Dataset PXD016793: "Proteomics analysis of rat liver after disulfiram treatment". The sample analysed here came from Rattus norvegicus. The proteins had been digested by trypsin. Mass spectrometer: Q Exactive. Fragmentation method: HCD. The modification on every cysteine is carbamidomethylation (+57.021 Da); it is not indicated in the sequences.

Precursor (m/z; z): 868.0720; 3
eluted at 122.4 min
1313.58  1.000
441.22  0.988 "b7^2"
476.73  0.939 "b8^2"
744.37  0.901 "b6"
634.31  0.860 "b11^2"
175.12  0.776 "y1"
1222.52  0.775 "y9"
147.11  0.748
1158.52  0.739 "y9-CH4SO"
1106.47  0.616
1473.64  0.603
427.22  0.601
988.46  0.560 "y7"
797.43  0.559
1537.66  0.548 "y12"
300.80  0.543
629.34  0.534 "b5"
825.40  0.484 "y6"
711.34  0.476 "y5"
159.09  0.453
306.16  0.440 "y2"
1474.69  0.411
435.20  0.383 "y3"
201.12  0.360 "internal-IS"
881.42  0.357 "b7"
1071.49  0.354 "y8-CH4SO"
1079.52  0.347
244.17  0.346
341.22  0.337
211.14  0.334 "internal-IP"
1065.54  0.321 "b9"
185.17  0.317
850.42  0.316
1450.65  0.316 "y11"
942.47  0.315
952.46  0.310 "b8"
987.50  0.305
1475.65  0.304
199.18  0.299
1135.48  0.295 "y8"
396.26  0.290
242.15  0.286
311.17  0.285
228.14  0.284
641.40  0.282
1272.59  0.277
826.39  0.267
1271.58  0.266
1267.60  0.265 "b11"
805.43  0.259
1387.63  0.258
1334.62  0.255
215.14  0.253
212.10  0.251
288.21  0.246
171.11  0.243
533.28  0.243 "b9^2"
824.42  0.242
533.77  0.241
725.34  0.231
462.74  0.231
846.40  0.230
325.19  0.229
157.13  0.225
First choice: FRIPDDHAISDLSM[Oxidation]YNYIEMR - 99%
Modified residues: oxidation on M14 | Elemental formula: C114H172N30O36S2 | Calculated mass: 2601.1992 Da | Mass error: -1.9 ppm | Matched intensity: 47% | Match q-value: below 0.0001 | Protein match: Kynurenine 3-monooxygenase (Kmo, O88867) | Position in protein: 348-368 | Stretches of unproven order: F1-D5, Y17-I18